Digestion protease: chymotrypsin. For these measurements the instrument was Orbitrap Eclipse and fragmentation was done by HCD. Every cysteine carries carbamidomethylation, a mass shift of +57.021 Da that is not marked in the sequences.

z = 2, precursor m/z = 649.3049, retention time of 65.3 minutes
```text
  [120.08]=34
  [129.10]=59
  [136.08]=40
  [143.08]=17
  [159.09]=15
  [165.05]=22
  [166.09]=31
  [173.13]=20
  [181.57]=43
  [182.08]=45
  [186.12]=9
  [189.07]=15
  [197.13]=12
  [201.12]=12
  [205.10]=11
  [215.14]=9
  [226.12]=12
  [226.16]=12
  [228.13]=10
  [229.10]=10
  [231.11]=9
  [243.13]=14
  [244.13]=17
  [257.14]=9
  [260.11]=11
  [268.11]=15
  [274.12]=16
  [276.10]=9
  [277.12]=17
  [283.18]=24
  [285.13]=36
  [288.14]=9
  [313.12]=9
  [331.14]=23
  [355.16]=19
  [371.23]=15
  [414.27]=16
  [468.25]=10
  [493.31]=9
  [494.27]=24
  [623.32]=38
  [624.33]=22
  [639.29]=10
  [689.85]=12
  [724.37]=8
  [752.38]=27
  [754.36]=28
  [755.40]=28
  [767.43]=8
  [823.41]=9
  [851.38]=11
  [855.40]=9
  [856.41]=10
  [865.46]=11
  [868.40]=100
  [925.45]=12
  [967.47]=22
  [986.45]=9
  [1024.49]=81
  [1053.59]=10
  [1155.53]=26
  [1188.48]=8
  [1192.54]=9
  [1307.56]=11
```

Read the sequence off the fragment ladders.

Precursor m/z 649.3049 at 2+ works out to 1296.595 Da neutral mass.

In the y series, reading runs from the C-terminus and begins at water plus a proton (19.018):
y1 166.09: +147.07 = F
y ion 494.27: +328.18 = a gap of unknown composition
y ion 623.32: +129.05 = E
y ion 754.36: +131.04 = M
y ion 868.40: +114.04 = N
y ion 967.47: +99.07 = V
y ion 1024.49: +57.02 = G
y ion 1155.53: +131.04 = M
From: last y ion; to: whole peptide (MH+); difference: 142.07 = a gap consistent with A + A

Reading from the N-terminal end, the b series starts at a proton (1.007):
b2 143.08: +142.07 = a gap consistent with A + A
b3 274.12: +131.04 = M
b4 331.14: +57.02 = G

Putting the steps together: [142.07]MGVNME[328.18]F. This is not a full sequence.

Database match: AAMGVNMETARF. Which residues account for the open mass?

142.07: AA, 142.074 by calculation
328.18: TAR, 328.186 by calculation
Whole peptide: calculated 1296.595 Da, measured 1296.595.

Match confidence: 99%
Explained peaks:
120.08	imm(F)
143.08	b2
166.09	y1
260.11	int. AMG
274.12	b3
288.14	int. MGV
331.14	b4
494.27	y4
623.32	y5
754.36	y6
851.38	y7-NH3
868.40	y7
967.47	y8
1024.49	y9
1155.53	y10